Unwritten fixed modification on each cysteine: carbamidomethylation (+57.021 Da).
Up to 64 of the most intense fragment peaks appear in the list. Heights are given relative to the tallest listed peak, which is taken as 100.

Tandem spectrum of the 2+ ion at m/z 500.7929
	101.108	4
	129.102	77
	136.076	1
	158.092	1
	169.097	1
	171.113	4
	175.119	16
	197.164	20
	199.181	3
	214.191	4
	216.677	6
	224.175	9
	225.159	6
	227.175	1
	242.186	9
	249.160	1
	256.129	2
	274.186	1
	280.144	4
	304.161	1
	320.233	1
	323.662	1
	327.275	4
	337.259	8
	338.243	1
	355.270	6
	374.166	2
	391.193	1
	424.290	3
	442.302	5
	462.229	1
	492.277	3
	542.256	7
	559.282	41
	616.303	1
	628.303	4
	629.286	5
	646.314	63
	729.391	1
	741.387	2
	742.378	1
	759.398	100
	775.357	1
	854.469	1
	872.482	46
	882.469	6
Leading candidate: KLISPASER
Estimated probability: 99%
Modifications: none
Chemical formula: C43H77N13O14
Calculated monoisotopic mass: 999.5713 Da
Explained intensity: 75%
Bonds covered: 8 of 8
Precursor neutral mass: 999.571 Da
Residues whose order the peaks leave open: none
Fragment annotation:
175.119  y1
304.161  y2
391.193  y3
462.229  y4
559.282  y5
280.144  y5^2+
646.314  y6
323.662  y6^2+
759.398  y7
872.482  y8
242.186  b2
355.270  b3
442.302  b4
158.092  y1-NH3
374.166  y3-NH3
542.256  y5-NH3
628.303  y6-H2O
629.286  y6-NH3
741.387  y7-H2O
742.378  y7-NH3
854.469  y8-H2O
224.175  b2-H2O
225.159  b2-NH3
337.259  b3-H2O
338.243  b3-NH3
424.290  b4-H2O
101.108  a1
214.191  a2
327.275  a3
492.277  p-NH3^2+
169.097  int PA
199.181  int LI-CO
227.175  int LI
256.129  int SPA

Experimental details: Recorded for this sample: organism: microbial mat metagenome (Epsilon- and Gammaproteobacteria); material: filamentous microbial biofilm; setting: shallow-water marine gas vent, about 3 m depth; extract: total protein, Laemmli buffer and urea, in-gel trypsin digest; method: label-free nanoLC-MS/MS, C18, Q Exactive HF, data-dependent acquisition. The digest was prepared with trypsin.